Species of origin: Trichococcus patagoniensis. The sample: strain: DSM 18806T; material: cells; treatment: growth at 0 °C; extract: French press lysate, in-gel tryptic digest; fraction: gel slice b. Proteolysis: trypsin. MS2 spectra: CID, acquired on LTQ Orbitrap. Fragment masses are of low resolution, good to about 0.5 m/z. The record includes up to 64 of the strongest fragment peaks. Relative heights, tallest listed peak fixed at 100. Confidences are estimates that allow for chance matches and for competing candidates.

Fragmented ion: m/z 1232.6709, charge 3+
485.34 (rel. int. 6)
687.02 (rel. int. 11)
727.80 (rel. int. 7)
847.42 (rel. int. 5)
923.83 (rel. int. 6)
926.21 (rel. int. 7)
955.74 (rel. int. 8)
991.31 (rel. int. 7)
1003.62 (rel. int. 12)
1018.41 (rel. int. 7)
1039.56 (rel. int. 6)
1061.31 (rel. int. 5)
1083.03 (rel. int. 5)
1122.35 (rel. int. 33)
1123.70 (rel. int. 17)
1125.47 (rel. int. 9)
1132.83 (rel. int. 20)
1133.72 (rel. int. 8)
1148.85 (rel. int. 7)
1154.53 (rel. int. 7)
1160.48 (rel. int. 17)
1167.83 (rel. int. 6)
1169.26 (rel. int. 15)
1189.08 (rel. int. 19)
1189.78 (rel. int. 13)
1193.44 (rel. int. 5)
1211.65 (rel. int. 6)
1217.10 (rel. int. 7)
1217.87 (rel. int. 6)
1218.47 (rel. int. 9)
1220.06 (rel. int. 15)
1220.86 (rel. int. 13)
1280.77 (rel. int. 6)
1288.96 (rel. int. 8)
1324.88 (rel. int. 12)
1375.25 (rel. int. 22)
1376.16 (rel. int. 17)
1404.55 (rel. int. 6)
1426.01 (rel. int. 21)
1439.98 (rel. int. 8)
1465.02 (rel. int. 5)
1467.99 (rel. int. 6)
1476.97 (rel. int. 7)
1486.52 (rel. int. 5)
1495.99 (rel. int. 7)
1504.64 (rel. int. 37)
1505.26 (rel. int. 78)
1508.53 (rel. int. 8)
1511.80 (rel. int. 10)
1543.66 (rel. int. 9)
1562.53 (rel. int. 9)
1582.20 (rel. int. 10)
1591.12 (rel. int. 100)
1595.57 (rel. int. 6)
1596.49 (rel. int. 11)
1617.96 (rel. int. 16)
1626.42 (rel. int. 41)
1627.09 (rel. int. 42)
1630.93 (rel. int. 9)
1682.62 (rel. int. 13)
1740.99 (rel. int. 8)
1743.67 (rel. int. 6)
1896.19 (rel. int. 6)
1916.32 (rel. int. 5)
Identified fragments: 955.74 y10, 926.21 y18(2+), 1018.41 y20(2+) +AI, 1132.83 y22(2+) +TQ, 1189.08 y23(2+) +L, 1324.88 y26(2+) +ATV, 1375.25 y27(2+) +T, 1426.01 y28(2+) +T, 1505.26 y30(2+) +GT, 1003.62 y30(3+), 1562.53 y31(2+) +D, 1591.12 y32(2+) +G, 1122.35 y34(3+) +IA, 1123.70 y22-18(2+), 1495.99 y30-18(2+), 1511.80 b31-18(2+), 1582.20 y32-18(2+) or y32-17(2+), 1626.42 y33(2+) or b33(2+)
Candidate: TNDIAGDGTTTATVLTQAIVREGLKNVTAGANPVGIR picked at isotope +1
Match confidence: 0.60
Alternative assignments: TNDIAGDGTTTATVLTQAIVREGLKN[Deamidated]VTAGANPVGIR, 0.10; TN[Deamidated]DIAGDGTTTATVLTQAIVREGLKNVTAGANPVGIR, 0.10; anything else, 0.20
Measured neutral mass: 3694.991 Da (M+1 peak)